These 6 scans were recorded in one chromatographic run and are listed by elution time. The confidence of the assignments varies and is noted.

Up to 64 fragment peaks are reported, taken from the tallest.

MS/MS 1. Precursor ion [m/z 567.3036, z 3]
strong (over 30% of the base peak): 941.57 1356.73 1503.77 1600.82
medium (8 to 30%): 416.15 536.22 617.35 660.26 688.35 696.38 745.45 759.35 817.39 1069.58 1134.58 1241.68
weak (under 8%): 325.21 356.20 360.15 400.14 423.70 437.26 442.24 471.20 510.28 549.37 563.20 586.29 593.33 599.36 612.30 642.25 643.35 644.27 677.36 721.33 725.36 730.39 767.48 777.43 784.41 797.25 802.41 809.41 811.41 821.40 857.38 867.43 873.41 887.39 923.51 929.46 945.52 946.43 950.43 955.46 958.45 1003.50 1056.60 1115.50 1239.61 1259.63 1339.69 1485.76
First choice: VPFN[+0.9840]GQDPVKGQVSVK
Estimated confidence: 98%
Assignments: y13 1356.73, y15 1600.82, y14 1503.77, y9 941.57, y12 1241.68, y7 745.45, int. PFN[+0.9840]GQD 660.26, y6 617.35, y14-18 1485.76, y13-17 1339.69, y10 1056.60, b9 955.46, y6-18 599.36, int. PFN[+0.9840] 360.15

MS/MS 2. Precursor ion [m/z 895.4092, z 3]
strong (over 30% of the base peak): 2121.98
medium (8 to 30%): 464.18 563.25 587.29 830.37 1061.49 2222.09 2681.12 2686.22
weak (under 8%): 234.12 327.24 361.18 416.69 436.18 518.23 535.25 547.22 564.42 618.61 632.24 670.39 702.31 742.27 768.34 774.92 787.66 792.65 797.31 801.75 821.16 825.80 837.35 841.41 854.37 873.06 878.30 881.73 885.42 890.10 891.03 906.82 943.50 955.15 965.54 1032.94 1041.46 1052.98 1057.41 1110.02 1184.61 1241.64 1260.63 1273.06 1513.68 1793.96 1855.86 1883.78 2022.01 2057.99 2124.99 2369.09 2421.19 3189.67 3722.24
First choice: DSNFVPVNDKYSM[+15.9949]VELQDPNSNR
Estimated confidence: 85%
Not ruled out: another sequence or form (confidence 15%)
Assignments: y18 2121.98, b5 563.25, y7 830.37, b4 464.18, y5 587.29, y18(2+) 1061.49, a4 436.18, y18-17(2+) 1052.98, y6 702.31, a5 535.25, y18-64 2057.99

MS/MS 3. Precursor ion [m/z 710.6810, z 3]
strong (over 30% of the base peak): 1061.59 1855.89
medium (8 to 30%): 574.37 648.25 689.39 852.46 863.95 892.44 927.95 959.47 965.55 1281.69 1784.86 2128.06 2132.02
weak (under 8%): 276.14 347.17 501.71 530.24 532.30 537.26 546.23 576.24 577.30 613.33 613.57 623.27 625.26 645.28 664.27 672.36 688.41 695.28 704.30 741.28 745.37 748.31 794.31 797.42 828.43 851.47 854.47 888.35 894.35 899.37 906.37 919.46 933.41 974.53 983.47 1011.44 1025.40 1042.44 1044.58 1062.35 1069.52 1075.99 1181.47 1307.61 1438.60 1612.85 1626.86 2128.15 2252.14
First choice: FQAGN[+0.9840]GSWGYPIYNGTLKR
Estimated confidence: 90%
Assignments: y9 1061.59, y11 1281.69, y5 574.37, y15(2+) 863.95, y17(2+) 927.95, y16(2+) 892.44, y18-17(2+) 983.47, b9 906.37, y7 851.47, b2 276.14, y6 688.41, y17-17(2+) 919.46, b6 576.24, y14-18(2+) 797.42, y9-17 1044.58, b9-18 888.35, b3 347.17

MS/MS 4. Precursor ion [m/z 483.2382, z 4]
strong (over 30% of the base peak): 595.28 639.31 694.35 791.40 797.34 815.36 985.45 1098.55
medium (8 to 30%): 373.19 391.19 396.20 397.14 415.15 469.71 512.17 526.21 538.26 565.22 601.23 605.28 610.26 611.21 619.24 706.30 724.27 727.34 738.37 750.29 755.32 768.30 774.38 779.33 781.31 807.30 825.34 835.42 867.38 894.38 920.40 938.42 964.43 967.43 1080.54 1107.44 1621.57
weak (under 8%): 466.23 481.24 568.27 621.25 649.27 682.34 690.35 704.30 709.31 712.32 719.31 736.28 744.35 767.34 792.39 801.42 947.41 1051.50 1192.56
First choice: LATQSNEITIPVTFESR with an aluminium ion in place of three protons (+23.958 Da); the site is not settled
Estimated confidence: 40%
Not ruled out: another sequence or form (confidence 60%)
Assignments: y5 639.31, y7 835.42, y4 538.26, y3 391.19, b7 768.30, y6 738.37, b9-18 964.43, b7-18 750.29, b11 1192.56

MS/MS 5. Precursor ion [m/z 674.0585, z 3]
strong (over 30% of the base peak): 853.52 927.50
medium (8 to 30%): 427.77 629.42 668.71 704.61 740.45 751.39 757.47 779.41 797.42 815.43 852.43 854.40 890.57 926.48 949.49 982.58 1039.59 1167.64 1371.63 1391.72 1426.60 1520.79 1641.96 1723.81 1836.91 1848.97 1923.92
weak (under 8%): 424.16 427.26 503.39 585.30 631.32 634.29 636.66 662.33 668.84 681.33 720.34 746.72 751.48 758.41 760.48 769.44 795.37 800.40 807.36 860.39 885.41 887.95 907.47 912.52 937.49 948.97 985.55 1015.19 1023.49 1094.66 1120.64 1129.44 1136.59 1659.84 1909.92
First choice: none found

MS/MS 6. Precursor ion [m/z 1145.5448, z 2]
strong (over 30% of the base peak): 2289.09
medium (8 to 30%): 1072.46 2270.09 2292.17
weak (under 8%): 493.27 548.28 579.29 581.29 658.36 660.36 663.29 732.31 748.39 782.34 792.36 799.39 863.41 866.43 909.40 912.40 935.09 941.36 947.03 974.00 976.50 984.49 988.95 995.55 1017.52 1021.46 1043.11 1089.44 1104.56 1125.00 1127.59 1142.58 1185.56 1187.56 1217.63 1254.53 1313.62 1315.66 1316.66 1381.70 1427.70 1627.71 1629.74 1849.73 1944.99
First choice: SLLSM[+15.9949]LSDLQ[+0.9840]IYQDSFEQR
Estimated confidence: 70%
Not ruled out: SLLSM[+15.9949]LSDLQIYQDSFEQR with an M+1 precursor (confidence 25%)
Deamidation and a 13C precursor both add about 1 Da.
Assignments (first sequence): y8 1072.46, y7 909.40, b9 976.50, y9 1185.56, b5 548.28, y16(2+) 988.95, b8 863.41, y4 579.29, b7 748.39, b12 1381.70, y13 1629.74, y11 1427.70

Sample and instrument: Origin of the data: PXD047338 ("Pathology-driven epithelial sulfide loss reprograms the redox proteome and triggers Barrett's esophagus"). Sampled organism(s): Homo sapiens. The study examines protein persulfidation and total proteome changes in esophageal epithelium across healthy squamous, reflux-exposed (GERD) and metaplastic (Barrett's esophagus) tissue from patients. Experimental models altering hydrogen sulfide levels are also used. Conditions of this sample: material: esophageal biopsy. The peptides result from digestion with trypsin. MS/MS acquired on timsTOF Pro 2.